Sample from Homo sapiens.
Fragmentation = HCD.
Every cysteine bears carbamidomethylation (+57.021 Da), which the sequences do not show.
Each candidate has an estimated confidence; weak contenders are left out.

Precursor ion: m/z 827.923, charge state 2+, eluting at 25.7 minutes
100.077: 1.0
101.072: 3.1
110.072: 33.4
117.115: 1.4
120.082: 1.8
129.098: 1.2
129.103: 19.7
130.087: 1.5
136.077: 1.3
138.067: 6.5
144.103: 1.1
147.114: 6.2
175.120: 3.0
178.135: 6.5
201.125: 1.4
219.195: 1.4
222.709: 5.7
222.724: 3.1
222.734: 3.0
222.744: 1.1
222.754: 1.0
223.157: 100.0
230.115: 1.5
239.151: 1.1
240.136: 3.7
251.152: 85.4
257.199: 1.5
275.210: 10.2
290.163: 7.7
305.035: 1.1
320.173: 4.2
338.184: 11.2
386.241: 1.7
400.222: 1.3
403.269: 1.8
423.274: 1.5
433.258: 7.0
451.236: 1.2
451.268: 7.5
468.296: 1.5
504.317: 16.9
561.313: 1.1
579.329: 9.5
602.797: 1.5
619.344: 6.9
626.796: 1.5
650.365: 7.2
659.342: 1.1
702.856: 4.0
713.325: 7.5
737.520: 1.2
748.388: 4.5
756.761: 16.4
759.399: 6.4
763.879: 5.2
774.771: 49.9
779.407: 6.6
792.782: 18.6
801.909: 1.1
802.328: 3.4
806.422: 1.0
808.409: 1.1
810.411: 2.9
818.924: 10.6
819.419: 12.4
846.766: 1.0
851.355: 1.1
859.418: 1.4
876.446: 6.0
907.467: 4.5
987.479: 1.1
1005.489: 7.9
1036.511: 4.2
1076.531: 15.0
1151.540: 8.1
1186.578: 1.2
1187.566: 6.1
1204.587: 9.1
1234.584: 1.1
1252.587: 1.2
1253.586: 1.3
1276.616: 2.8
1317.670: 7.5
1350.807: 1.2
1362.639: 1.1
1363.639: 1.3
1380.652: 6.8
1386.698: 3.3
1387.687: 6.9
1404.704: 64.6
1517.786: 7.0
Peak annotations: 147.114 = y1; 275.210 = y2; 403.269 = y3; 504.317 = y4; 619.344 = y5; 748.388 = y6; 876.446 = y7; 1005.489 = y8; 1076.531 = y9; 1204.587 = y10; 602.797 = y10^2+; 1317.670 = y11; 659.342 = y11^2+; 1404.704 = y12; 702.856 = y12^2+; 1517.786 = y13; 759.399 = y13^2+; 251.152 = b2; 338.184 = b3; 451.268 = b4; 579.329 = b5; 650.365 = b6; 779.407 = b7; 907.467 = b8; 1036.511 = b9; 1151.540 = b10; 1252.587 = b11; 626.796 = b11^2+; 1380.652 = b12; 129.103 = y1-H2O; 130.087 = y1-NH3; 257.199 = y2-H2O; 386.241 = y3-NH3; 859.418 = y7-NH3; 987.479 = y8-H2O; 1186.578 = y10-H2O; 1187.566 = y10-NH3; 1386.698 = y12-H2O; 1387.687 = y12-NH3; 320.173 = b3-H2O; 433.258 = b4-H2O; 561.313 = b5-H2O; 1234.584 = b11-H2O; 1362.639 = b12-H2O; 223.157 = a2; 423.274 = a4; 818.924 = precursor-H2O^2+; 819.419 = precursor-NH3^2+; 201.125 = int IS; 230.115 = int TQ; 400.222 = int SLQA; 101.072 = Q immonium; 110.072 = H immonium; 1253.586 = b11 isotope; 1363.639 = b12-H2O isotope
Ranking:
1. HISLQAEQEDTQKK [99%]
Modified residues: none | Elemental formula: C69H115N21O26 | Intensity explained: 77% | Bonds covered: 13 of 13 | Organism: Homo sapiens | Measured neutral mass: 1653.831 Da | Order taken from the database: none